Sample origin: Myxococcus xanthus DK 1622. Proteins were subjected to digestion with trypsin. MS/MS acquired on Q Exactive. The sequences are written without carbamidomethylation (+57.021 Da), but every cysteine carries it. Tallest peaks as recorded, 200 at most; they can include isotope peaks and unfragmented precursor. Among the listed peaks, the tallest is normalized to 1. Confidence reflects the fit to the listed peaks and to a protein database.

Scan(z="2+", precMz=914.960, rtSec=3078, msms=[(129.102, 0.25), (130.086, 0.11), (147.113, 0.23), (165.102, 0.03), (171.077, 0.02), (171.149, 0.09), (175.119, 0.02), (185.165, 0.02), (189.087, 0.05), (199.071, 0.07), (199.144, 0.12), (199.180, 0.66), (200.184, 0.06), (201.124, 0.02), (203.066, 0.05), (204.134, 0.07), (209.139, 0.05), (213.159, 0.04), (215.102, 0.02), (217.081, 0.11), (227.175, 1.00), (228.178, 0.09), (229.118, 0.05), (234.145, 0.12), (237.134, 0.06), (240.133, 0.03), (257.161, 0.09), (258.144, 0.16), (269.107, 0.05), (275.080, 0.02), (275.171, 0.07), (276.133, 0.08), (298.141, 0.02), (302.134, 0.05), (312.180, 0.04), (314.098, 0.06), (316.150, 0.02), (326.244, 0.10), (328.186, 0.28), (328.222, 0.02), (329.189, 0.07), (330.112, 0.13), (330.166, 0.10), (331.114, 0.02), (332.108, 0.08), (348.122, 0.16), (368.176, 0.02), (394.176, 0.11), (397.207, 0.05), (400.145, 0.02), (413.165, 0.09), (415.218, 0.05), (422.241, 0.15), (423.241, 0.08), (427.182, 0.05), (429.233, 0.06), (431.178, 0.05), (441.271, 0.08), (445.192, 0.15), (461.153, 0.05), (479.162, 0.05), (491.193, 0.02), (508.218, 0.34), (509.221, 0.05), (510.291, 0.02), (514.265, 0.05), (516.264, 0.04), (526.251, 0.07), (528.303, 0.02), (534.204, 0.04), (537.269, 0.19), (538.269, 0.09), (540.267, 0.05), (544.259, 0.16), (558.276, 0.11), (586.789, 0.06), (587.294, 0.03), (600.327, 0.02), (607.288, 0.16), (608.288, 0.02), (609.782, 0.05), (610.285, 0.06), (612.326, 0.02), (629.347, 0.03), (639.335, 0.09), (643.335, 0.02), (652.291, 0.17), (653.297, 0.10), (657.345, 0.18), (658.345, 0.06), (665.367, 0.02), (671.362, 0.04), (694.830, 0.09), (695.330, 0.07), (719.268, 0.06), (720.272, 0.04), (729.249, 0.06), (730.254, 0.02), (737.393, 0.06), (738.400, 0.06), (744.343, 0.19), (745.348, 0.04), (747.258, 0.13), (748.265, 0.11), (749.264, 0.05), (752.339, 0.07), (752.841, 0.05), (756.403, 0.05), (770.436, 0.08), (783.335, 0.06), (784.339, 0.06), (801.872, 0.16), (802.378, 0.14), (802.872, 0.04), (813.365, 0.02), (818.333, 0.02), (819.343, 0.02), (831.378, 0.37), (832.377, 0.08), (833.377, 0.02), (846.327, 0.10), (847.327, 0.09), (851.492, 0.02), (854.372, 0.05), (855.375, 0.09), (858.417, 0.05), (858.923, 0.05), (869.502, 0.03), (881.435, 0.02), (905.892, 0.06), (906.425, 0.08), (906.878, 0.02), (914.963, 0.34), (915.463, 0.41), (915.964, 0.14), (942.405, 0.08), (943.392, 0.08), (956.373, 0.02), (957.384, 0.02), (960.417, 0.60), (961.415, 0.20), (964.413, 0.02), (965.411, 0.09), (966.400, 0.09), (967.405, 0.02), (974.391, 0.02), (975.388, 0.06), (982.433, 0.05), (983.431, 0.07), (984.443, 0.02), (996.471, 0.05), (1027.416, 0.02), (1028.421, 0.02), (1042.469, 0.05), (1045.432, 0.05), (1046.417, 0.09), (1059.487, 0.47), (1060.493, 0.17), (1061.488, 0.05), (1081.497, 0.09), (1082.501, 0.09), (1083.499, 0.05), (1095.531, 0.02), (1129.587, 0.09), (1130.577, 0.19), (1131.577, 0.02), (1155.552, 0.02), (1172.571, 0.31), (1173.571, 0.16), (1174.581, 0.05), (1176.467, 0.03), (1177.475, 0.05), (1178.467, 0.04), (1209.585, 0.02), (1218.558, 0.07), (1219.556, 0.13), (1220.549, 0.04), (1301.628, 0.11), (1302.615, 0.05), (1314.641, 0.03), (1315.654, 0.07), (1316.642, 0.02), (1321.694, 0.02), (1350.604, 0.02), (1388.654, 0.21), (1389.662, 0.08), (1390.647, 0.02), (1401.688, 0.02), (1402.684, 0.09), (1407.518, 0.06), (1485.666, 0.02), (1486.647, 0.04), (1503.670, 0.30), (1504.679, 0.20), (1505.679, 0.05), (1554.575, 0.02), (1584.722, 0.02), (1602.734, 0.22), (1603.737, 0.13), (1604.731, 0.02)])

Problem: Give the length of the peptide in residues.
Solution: The peptide is 16 residues long.

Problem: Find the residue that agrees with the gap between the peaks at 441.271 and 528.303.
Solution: The residue matching the gap of 87.032 is serine (S), residue mass 87.032.

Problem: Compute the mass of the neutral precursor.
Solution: Mass (neutral) 1827.905 Da, computed as (m/z − 1.00728) × 2.

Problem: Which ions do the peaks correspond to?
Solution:
147.113  y1
234.145  y2
394.176  y3
508.218  y4
607.288  y5
744.343  y6
831.378  y7
960.417  y8
1059.487  y9
1172.571  y10
586.789  y10^2+
1301.628  y11
1388.654  y12
694.830  y12^2+
1503.670  y13
752.339  y13^2+
1602.734  y14
801.872  y14^2+
858.417  y15^2+
227.175  b2
326.244  b3
441.271  b4
528.303  b5
657.345  b6
770.436  b7
869.502  b8
1321.694  b12
129.102  y1-H2O
130.086  y1-NH3
491.193  y4-NH3
813.365  y7-H2O
942.405  y8-H2O
943.392  y8-NH3
1042.469  y9-NH3
1155.552  y10-NH3
1485.666  y13-H2O
1486.647  y13-NH3
1584.722  y14-H2O
510.291  b5-H2O
639.335  b6-H2O
851.492  b8-H2O
199.180  a2
629.347  a6
914.963  precursor^2+
185.165  internal LV-CO
189.087  internal SE-CO
199.071  internal SE-H2O
201.124  internal VE-CO
203.066  internal DS
209.139  internal HV-CO
213.159  internal LV
215.102  internal VD
217.081  internal SE
229.118  internal VE
237.134  internal HV
275.080  internal NC
298.141  internal VES-H2O
302.134  internal VDS
314.098  internal DSE-H2O
316.150  internal VES
328.186  internal LVD
330.166  internal SEL
332.108  internal DSE
415.218  internal LVDS
429.233  internal SELV
431.178  internal VDSE
445.192  internal DSEL
200.184  a2 13C
228.178  b2 13C
329.189  internal LVD 13C
509.221  y4 13C
587.294  y10^2+ 13C
608.288  y5 13C
658.345  b6 13C
695.330  y12^2+ 13C
745.348  y6 13C
752.841  y13^2+ 13C
802.378  y14^2+ 13C
832.377  y7 13C
833.377  y7 13C2
858.923  y15^2+ 13C
915.463  precursor^2+ 13C
915.964  precursor^2+ 13C2
961.415  y8 13C
1060.493  y9 13C
1061.488  y9 13C2
1173.571  y10 13C
1174.581  y10 13C2
1389.662  y12 13C
1504.679  y13 13C
1505.679  y13 13C2
1603.737  y14 13C
1604.731  y14 13C2

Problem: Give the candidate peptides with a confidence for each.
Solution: ILVDSELVESHVNCSK (confidence 0.99)